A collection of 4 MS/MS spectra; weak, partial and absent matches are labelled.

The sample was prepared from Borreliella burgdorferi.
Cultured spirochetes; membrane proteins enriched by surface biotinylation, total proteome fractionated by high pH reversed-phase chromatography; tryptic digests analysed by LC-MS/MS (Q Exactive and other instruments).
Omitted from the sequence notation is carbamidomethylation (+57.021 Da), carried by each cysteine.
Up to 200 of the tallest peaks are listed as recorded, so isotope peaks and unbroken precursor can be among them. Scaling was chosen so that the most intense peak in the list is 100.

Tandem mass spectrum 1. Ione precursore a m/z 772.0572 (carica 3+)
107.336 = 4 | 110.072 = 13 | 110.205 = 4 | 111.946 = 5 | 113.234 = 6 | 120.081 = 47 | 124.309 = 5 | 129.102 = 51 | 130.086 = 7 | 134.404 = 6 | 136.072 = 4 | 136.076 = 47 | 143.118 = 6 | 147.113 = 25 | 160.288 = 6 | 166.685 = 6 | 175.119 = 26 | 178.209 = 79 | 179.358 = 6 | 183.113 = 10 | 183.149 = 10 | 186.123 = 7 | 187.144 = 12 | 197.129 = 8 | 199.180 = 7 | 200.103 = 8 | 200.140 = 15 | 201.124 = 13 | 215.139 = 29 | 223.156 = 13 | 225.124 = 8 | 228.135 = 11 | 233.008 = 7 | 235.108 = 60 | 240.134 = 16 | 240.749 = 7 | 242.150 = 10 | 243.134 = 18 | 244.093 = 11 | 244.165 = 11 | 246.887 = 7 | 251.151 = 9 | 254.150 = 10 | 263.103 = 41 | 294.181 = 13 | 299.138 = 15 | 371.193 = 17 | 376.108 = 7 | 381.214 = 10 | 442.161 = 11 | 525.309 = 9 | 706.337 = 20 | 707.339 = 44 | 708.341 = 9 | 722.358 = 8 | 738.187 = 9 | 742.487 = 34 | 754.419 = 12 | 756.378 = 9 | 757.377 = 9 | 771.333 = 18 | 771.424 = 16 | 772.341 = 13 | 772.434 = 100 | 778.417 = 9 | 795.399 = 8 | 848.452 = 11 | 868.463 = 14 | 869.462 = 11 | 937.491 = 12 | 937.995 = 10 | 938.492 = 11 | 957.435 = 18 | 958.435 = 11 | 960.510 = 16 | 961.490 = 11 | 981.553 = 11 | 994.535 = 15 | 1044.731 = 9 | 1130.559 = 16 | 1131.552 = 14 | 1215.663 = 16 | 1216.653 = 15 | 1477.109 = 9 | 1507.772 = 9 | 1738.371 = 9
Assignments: -
Putative IDs: no peptide assigned
Neutral mass: 2313.150 Da

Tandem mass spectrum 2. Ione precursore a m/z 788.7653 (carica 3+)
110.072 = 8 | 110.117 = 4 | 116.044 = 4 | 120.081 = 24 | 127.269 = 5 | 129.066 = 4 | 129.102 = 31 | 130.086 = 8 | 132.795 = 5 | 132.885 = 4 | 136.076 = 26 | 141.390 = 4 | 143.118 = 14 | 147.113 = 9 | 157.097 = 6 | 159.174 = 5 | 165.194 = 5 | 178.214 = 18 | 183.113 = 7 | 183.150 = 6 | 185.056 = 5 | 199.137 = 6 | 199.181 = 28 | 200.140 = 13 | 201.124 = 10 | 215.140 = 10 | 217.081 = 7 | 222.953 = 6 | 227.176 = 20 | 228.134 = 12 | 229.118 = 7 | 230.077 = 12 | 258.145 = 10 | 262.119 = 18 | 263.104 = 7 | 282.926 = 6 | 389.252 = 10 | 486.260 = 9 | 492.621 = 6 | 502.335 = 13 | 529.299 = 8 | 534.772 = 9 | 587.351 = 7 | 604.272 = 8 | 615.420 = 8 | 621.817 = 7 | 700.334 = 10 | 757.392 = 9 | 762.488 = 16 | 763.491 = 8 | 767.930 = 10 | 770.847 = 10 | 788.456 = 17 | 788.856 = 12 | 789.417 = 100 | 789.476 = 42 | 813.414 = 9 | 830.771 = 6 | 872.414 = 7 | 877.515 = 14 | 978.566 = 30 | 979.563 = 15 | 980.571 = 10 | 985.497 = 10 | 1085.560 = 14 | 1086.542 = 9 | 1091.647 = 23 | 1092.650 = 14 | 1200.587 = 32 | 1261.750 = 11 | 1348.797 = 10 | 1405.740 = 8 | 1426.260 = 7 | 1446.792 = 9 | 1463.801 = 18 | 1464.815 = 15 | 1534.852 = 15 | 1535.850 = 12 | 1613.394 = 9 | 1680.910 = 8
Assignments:
- 147.113: y1 +K
- 389.252: y3 +NK
- 502.335: y4 +L
- 615.420: y5 +L
- 762.488: y6 +F
- 877.515: y7 +D
- 978.566: y8 +T
- 1091.647: y9 +I
- 1261.750: y11 +GL
- 1348.797: y12 +S
- 1463.801: y13 +N(deam)
- 1534.852: y14 +A
- 767.930: y14^2
- 227.176: b2 +IL
- 129.102: y1-18
- 130.086: y1-17
- 1446.792: y13-17
- 700.334: b6-17
- 813.414: b7-17
- 199.181: a2
- 200.140: internal NI-28
- 201.124: internal LD-28
- 215.140: internal IT
- 217.081: internal TD
- 228.134: internal NI
- 229.118: internal LD
- 230.077: internal DN
- 258.145: internal SGL
- 262.119: internal NF
- 263.104: internal DF
- 120.081: immonium F
- 763.491: y6 13C
- 979.563: y8 13C
- 980.571: y8 13C2
- 1092.650: y9 13C
- 1464.815: y13 13C
- 1535.850: y14 13C
Putative IDs:
- ILDNFNIAN(deam)SGLITDFLLNKK [high]
Neutral mass: 2363.274 Da
Order taken from the database: D3-I7, G11-L12, N19-K20

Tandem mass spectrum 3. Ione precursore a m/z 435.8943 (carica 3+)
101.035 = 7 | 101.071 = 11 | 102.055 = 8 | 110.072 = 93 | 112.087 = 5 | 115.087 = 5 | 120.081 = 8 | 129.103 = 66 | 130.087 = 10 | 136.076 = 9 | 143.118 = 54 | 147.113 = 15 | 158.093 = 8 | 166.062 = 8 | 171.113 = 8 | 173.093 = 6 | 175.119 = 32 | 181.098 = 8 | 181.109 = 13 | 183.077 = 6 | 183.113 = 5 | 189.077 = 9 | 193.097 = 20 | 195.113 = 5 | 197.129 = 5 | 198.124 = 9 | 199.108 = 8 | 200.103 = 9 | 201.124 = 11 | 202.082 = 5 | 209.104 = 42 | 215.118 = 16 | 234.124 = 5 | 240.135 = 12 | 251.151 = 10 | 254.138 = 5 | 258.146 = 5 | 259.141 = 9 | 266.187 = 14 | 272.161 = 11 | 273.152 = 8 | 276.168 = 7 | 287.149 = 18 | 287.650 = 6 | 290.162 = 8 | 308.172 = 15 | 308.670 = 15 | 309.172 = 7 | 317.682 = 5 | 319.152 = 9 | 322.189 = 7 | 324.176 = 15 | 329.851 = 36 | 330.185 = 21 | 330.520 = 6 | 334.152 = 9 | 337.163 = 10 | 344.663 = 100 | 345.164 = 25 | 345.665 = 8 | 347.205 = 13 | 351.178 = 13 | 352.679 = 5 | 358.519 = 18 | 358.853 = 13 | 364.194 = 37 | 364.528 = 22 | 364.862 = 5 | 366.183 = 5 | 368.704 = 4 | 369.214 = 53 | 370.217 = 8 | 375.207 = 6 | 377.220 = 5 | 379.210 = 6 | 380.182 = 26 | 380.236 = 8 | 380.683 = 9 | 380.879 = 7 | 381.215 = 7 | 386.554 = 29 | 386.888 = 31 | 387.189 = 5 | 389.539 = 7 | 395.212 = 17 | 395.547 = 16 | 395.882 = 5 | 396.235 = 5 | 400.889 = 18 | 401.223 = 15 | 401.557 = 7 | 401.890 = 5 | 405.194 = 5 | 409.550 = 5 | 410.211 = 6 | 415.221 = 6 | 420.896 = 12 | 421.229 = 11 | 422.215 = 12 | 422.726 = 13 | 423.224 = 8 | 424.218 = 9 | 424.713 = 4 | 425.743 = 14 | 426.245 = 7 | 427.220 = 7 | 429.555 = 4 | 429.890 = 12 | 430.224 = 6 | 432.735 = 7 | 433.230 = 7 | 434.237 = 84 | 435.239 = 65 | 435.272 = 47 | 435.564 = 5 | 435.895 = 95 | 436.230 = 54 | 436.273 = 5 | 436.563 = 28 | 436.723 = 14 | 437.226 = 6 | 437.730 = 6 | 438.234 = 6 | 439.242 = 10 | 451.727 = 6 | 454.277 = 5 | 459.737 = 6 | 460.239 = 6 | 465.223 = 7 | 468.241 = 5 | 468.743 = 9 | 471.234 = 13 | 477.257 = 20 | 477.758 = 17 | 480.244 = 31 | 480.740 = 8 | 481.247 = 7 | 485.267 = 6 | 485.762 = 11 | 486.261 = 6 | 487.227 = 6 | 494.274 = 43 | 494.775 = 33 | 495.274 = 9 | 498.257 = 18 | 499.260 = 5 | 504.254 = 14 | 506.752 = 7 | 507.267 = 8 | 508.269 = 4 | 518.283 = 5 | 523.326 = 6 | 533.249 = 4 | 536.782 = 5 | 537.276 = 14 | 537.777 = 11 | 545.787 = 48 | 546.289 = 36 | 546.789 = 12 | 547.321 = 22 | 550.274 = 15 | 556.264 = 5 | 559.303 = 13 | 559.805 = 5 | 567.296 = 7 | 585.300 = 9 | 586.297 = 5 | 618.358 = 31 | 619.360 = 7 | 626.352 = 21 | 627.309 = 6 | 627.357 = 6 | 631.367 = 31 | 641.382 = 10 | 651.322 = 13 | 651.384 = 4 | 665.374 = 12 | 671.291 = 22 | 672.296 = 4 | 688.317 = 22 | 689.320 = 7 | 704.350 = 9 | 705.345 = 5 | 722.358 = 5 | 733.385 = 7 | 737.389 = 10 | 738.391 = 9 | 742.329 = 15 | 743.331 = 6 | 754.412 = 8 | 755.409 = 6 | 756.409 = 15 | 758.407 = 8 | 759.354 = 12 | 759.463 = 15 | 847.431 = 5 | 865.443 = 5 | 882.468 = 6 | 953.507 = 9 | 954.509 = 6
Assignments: -
Putative IDs: no confident match
Neutral mass: 1304.661 Da

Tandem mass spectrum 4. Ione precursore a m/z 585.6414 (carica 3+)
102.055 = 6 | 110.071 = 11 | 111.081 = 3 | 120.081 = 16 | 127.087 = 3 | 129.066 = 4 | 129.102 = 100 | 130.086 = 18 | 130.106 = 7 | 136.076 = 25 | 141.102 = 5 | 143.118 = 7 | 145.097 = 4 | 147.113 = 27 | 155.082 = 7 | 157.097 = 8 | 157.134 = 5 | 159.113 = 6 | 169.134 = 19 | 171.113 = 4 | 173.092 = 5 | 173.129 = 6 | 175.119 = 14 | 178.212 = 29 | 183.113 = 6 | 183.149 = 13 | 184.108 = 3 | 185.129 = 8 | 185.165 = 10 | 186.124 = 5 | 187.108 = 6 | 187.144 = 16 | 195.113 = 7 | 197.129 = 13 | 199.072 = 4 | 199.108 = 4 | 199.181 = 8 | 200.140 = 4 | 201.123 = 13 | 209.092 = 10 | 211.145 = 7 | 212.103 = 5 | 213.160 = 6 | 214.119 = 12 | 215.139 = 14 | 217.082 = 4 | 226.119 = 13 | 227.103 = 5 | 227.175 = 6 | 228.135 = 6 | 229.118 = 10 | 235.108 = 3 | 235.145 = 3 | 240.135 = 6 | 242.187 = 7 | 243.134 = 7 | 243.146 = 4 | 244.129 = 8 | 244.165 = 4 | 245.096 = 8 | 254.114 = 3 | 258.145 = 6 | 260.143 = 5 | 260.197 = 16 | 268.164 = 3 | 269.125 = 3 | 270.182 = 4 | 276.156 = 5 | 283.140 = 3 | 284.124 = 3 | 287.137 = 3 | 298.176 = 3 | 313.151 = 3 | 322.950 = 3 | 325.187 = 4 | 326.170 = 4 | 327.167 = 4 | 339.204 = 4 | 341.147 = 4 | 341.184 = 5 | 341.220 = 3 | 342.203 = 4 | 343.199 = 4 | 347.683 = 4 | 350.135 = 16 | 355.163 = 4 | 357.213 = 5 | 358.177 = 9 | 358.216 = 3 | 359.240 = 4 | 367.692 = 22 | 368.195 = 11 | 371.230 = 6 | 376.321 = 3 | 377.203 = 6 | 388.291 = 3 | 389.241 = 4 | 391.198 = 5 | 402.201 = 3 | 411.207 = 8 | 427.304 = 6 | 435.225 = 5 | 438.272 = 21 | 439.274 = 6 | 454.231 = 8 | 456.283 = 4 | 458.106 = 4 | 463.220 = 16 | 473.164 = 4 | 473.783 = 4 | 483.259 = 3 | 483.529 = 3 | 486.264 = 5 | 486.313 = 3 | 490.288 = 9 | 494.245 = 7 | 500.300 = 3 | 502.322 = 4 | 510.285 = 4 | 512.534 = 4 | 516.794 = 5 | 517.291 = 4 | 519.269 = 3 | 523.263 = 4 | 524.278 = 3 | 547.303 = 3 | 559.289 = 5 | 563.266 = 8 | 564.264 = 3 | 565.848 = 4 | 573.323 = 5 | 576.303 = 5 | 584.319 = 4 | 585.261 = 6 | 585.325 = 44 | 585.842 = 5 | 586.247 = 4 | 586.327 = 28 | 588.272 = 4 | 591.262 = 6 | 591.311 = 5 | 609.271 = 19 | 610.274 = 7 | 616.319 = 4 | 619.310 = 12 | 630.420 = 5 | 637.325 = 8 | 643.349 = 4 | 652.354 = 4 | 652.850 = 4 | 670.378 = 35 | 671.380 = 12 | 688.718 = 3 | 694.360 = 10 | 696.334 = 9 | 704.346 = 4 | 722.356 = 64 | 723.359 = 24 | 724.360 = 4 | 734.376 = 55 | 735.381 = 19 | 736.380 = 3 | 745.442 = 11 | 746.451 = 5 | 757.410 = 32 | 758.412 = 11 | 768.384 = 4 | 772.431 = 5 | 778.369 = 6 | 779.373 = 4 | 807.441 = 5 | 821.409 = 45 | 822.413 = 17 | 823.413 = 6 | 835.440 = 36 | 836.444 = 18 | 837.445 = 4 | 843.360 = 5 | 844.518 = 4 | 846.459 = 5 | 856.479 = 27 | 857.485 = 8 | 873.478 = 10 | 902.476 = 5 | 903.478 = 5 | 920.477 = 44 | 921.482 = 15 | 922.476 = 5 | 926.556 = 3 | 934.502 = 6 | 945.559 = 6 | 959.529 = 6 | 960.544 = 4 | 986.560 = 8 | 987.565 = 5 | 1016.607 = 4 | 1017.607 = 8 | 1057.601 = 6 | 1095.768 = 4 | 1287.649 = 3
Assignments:
- 147.113: y1 +K
- 276.156: y2 +E
- 377.203: y3 +T
- 490.288: y4 +L
- 637.325: y5 +M(ox)
- 734.376: y6 +P
- 367.692: y6^2
- 821.409: y7 +S
- 411.207: y7^2
- 920.477: y8 +V
- 260.143: b2 +MK
- 494.245: b4 +AY
- 609.271: b5 +D
- 722.356: b6 +I
- 835.440: b7 +I
- 934.502: b8 +V
- 129.102: y1-18
- 130.086: y1-17
- 258.145: y2-18
- 573.323: y5-64
- 619.310: y5-18
- 670.378: y6-64
- 757.410: y7-64
- 402.201: y7-18^2
- 856.479: y8-64
- 591.262: b5-18
- 704.346: b6-18
- 694.360: a6
- 807.441: a7
- 342.203: internal DII
- 350.135: internal AYD
- 358.177: internal PM(ox)L
- 463.220: internal AYDI
- 588.272: internal PM(ox)LTE
- 102.055: immonium E
- 136.076: immonium Y
- 130.106: y1-18 13C
- 368.195: y6^2 13C
- 610.274: b5 13C
- 671.380: y6-64 13C
- 723.359: b6 13C
- 724.360: b6 13C2
- 735.381: y6 13C
- 736.380: y6 13C2
- 758.412: y7-64 13C
- 822.413: y7 13C
- 823.413: y7 13C2
- 836.444: b7 13C
- 837.445: b7 13C2
- 857.485: y8-64 13C
- 921.482: y8 13C
- 922.476: y8 13C2
Putative IDs:
- MKAYDIIVSPM(ox)LTEK [high]
Neutral mass: 1753.902 Da
Order taken from the database: M1-K2, A3-Y4